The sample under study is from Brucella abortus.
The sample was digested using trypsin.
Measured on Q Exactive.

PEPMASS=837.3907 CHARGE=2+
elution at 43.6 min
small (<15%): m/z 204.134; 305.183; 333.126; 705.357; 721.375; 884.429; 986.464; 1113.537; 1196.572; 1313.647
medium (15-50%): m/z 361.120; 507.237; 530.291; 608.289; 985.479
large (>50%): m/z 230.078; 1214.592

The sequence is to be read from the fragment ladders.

Precursor m/z 837.3907 at 2+ works out to 1672.767 Da neutral mass.

The y ions, taken from the C-terminus, build up from water plus a proton (19.018):
y2 204.134: +185.116 = a gap that may be G + K (this step gives no order)
y3 305.183: +101.049 = T
y5 507.237: +202.054 = a gap that may be D + S (this step gives no order)
y6 608.289: +101.052 = T
y7 721.375: +113.086 = L/I
y8 884.429: +163.054 = Y
y9 985.479: +101.050 = T
y10 1113.537: +128.058 = Q
y11 1214.592: +101.055 = T
y12 1313.647: +99.055 = V
Intact peptide (MH+) less the final y ion: 360.13 = an open gap

b-ion series, N-terminus onward, starting at 1.007 (a proton):
b2 230.078: +229.071 = a gap that may be D + N (this step gives no order)
b3 361.120: +131.042 = M

Sequence with mass gaps: (229.071 Da)MVTQTYLT(202.054 Da)T(185.116 Da). L = Leu or Ile.

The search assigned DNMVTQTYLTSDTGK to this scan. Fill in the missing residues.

- DN: calculated 229.070, observed 229.071
- SD: calculated 202.059, observed 202.054
- GK: calculated 185.116, observed 185.116
The whole peptide comes to 1672.761 Da, against 1672.767 measured.

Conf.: 99%
Interpreted peaks: y2 +GK = 204.13; y3 +T = 305.18; y5 +SD = 507.24; y6 +T = 608.29; y7 +L = 721.38; y8 +Y = 884.43; y9 +T = 985.48; y10 +Q = 1113.54; y11 +T = 1214.59; y12 +V = 1313.65; b2 +DN = 230.08; b3 +M = 361.12; y11-H2O = 1196.57; a3 = 333.13